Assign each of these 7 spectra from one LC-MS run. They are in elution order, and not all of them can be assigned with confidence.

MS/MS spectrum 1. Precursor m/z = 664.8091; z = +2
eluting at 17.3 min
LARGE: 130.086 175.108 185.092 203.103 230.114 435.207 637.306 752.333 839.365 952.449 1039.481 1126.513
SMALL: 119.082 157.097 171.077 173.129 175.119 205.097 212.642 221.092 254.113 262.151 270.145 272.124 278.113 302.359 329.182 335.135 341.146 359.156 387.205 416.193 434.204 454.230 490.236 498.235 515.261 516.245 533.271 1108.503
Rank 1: TTSSLSDFNNSR
Certainty: 99%
Mods: none | Backbone bonds with an ion: 8 of 11 | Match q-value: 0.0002
Ion assignments:
m/z 175.108: a2
m/z 175.119: y1
m/z 185.092: b2-H2O
m/z 203.103: b2
m/z 262.151: y2
m/z 272.124: b3-H2O
m/z 359.156: b4-H2O
m/z 490.236: y4
m/z 637.306: y5
m/z 752.333: y6
m/z 952.449: y8
m/z 1039.481: y9
m/z 1108.503: y10-H2O
m/z 1126.513: y10

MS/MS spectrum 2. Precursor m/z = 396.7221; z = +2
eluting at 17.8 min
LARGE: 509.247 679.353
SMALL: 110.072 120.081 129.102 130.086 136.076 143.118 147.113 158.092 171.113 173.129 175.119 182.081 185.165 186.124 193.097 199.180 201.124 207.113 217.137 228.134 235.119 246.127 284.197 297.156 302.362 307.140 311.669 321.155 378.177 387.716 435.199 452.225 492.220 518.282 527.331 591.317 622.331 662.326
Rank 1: LGIGGGYR
Certainty: 99%
Mods: none | Backbone bonds with an ion: 5 of 7 | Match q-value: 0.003
Ion assignments:
m/z 136.076: imm Y
m/z 143.118: a2
m/z 158.092: y1-NH3
m/z 171.113: b2
m/z 175.119: y1
m/z 228.134: int(GIG)
m/z 284.197: b3
m/z 311.669: y6++
m/z 321.155: y2-NH3
m/z 378.177: y3-NH3
m/z 387.716: parent-H2O++
m/z 435.199: y4-NH3
m/z 452.225: y4
m/z 492.220: y5-NH3
m/z 509.247: y5
m/z 622.331: y6
m/z 662.326: y7-NH3
m/z 679.353: y7

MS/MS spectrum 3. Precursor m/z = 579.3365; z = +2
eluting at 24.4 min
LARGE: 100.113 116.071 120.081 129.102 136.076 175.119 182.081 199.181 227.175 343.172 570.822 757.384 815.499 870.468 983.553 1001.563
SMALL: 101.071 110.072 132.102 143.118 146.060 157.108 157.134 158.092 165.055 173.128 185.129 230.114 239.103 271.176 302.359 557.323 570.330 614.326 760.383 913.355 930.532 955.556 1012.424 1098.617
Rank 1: RADTVAE[+14.0157]ILR
Certainty: 90%
Mods: methylation on E7 | Backbone bonds with an ion: 7 of 9 | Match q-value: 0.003 | From protein: Peptidoglycan-associated lipoprotein (pal, P26493) | Position in protein: 124-133 | Protein's organism: Legionella pneumophila
Ion assignments:
m/z 157.108: y1-H2O
m/z 158.092: y1-NH3
m/z 175.119: y1
m/z 199.181: int(IL-CO)
m/z 227.175: int(IL)
m/z 271.176: y2-NH3
m/z 343.172: b3
m/z 570.330: parent-H2O++
m/z 570.822: parent-NH3++
m/z 614.326: b6
m/z 757.384: b7
m/z 815.499: y7
m/z 870.468: b8
m/z 930.532: y8
m/z 955.556: a9
m/z 983.553: b9
m/z 1001.563: y9

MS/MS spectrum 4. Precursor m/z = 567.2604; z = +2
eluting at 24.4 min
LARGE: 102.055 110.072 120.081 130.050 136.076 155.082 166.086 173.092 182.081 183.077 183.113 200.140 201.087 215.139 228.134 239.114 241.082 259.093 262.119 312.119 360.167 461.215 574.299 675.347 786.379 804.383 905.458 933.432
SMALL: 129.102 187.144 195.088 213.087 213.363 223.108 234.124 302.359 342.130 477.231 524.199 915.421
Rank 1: EAEETLTHGF
Certainty: 99%
Mods: none | Backbone bonds with an ion: 8 of 9 | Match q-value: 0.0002 | From protein: Translation initiation factor IF-2 (infB, Q5ZRV4) | Position in protein: 269-278 | Protein's organism: Legionella pneumophila
Ion assignments:
m/z 102.055: a1
m/z 110.072: imm H
m/z 120.081: imm F
m/z 166.086: y1
m/z 173.092: a2
m/z 183.077: b2-H2O
m/z 187.144: int(TL-CO)
m/z 195.088: int(HG)
m/z 201.087: b2
m/z 215.139: int(TL)
m/z 223.108: y2
m/z 239.114: int(TH)
m/z 241.082: int(EE-H2O)
m/z 259.093: int(EE)
m/z 312.119: b3-H2O
m/z 360.167: y3
m/z 461.215: y4
m/z 574.299: y5
m/z 675.347: y6
m/z 786.379: y7-H2O
m/z 804.383: y7
m/z 915.421: y8-H2O
m/z 933.432: y8

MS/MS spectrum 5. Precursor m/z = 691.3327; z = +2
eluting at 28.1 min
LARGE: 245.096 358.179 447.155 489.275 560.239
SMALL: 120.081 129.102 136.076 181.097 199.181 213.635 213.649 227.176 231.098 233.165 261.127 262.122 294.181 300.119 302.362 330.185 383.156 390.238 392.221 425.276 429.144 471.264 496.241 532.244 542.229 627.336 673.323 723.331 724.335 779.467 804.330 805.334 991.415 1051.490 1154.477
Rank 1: IIYWNPNGC[+57.0215]DK via the M+2 peak
Certainty: 30%
Lower-ranked matches: other (prob. 70%)
Ion assignments:
m/z 129.102: y1-H2O
m/z 136.076: imm Y
m/z 199.181: a2
m/z 227.176: b2
m/z 390.238: b3
m/z 673.323: b5-NH3
m/z 804.330: y7
m/z 805.334: y7 isotope

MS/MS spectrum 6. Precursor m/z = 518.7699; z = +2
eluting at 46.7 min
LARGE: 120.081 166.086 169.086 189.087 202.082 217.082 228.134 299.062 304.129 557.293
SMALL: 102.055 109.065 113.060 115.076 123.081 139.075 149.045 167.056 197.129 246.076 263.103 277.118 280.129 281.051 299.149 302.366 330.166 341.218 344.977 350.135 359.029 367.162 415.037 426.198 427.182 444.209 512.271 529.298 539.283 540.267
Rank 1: SELNLISNF
Certainty: 99%
Mods: none | Backbone bonds with an ion: 7 of 8 | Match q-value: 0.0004
Ion assignments:
m/z 102.055: imm E
m/z 120.081: imm F
m/z 166.086: y1
m/z 189.087: a2
m/z 202.082: int(SN)
m/z 217.082: b2
m/z 228.134: int(LN)
m/z 263.103: y2-NH3
m/z 280.129: y2
m/z 330.166: b3
m/z 341.218: int(LNL)
m/z 350.135: y3-NH3
m/z 367.162: y3
m/z 426.198: b4-H2O
m/z 427.182: b4-NH3
m/z 444.209: b4
m/z 529.298: a5
m/z 539.283: b5-H2O
m/z 540.267: b5-NH3
m/z 557.293: b5

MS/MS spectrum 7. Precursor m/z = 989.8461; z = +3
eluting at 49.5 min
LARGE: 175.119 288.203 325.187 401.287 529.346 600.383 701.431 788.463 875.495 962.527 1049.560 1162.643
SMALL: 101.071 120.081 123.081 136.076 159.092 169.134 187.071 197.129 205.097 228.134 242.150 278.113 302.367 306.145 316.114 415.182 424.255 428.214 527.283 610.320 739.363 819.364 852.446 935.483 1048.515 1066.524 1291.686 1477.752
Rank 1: VSTGTVLNYMPVQVGEEISSSSTAQIIR via the M+1 peak
Certainty: 99%
Mods: none | Backbone bonds with an ion: 15 of 27 | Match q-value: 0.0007
Ion assignments:
m/z 101.071: imm Q
m/z 136.076: imm Y
m/z 169.134: int(PV-CO)
m/z 175.119: y1
m/z 187.071: int(GE)
m/z 197.129: int(PV)
m/z 228.134: int(LN)
m/z 242.150: int(QI)
m/z 278.113: int(NY)
m/z 288.203: y2
m/z 316.114: int(GEE)
m/z 325.187: int(PVQ)
m/z 401.287: y3
m/z 415.182: int(VGEE)
m/z 424.255: int(PVQV)
m/z 428.214: b5-H2O
m/z 527.283: b6-H2O
m/z 529.346: y4
m/z 600.383: y5
m/z 610.320: int(PVQVGE)
m/z 701.431: y6
m/z 788.463: y7
m/z 875.495: y8
m/z 935.483: b9
m/z 962.527: y9
m/z 1048.515: b10-H2O
m/z 1049.560: y10
m/z 1066.524: b10
m/z 1162.643: y11
m/z 1291.686: y12
m/z 1477.752: y14

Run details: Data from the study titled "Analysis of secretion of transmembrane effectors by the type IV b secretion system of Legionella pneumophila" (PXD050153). The material is from Legionella pneumophila. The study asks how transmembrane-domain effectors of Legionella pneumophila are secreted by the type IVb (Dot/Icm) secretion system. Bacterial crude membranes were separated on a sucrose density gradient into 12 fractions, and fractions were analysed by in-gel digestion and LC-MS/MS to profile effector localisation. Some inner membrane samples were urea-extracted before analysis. The proteins were cleaved with trypsin. The peptide ions were fragmented by HCD; the mass spectrometer was Q Exactive.